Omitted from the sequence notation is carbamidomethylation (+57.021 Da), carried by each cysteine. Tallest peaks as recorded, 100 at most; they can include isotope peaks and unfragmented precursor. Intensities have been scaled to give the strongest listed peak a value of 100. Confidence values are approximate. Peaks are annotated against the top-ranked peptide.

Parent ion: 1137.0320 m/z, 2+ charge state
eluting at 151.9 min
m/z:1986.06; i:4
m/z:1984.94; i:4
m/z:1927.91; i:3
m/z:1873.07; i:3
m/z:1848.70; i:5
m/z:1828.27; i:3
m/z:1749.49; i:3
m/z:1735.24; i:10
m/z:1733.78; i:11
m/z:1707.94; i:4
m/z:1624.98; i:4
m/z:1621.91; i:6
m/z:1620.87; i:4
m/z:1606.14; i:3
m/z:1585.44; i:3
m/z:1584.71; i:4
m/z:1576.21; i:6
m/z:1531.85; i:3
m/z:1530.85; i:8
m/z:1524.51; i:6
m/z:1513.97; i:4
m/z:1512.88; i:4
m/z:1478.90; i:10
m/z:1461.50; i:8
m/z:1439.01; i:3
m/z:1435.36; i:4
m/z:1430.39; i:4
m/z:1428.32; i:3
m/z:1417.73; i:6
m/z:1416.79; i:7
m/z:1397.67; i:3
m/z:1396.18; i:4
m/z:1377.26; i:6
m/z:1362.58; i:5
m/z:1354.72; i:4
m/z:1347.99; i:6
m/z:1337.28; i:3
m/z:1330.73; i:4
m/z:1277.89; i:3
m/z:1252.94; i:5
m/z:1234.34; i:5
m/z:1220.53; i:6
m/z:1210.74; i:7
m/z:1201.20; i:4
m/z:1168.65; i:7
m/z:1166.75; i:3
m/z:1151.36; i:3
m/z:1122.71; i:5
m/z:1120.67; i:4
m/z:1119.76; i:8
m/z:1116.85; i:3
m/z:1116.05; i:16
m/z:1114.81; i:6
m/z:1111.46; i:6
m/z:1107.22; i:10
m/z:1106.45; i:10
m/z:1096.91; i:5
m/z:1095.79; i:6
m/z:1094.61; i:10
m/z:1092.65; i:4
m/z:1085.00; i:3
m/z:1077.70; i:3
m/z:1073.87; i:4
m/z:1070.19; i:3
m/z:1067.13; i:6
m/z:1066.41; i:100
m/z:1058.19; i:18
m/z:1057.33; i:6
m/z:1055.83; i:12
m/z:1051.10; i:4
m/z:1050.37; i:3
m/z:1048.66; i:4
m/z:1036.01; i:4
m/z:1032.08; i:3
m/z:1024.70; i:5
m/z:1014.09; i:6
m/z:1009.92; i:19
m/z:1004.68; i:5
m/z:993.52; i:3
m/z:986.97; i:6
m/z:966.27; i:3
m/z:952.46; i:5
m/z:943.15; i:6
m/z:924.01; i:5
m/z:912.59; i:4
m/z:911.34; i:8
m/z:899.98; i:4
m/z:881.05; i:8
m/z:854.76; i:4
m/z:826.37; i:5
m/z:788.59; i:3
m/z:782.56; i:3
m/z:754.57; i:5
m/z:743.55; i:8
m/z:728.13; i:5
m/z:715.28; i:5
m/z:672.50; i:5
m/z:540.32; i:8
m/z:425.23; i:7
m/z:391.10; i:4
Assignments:
425.23: y3 +YDK
540.32: y4 +D
782.56: y6 +EI
911.34: y7 +E
1024.70: y8 +I
1111.46: y9 +S
1168.65: y10 +G
1416.79: y12 +FT
1530.85: y13 +N
1009.92: y18^2
1066.41: y19^2 +I
672.50: b6
743.55: b7 +A
1004.68: b9 +NF
1620.87: b15
1733.78: b16 +I
1094.61: y9-NH3
1512.88: y13-H2O
1584.71: y14-NH3
1095.79: y9-NH3 isotope
1417.73: y12 isotope
1531.85: y13 isotope
Best candidate: [Carbamyl]-VIDGPFANFTGSIEEIDYDK
How sure: high
Modified residues: carbamylation on the N-terminus
Chemical formula: C102H149N23O36
Monoisotopic mass: 2272.0536 Da
Precursor mass error: -1.8 ppm
Share of listed intensity explained: 38%
Precursor neutral mass: 2272.049 Da

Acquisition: The specimen is from Bacillus subtilis subsp. subtilis str. 168. Experimental condition: strain: 168 trp+; material: cells; extract: Lys-C digest; method: LTQ Orbitrap Elite, CID. Fragmentation was carried out by CID. MS2 resolution: low (0.5 m/z tolerance).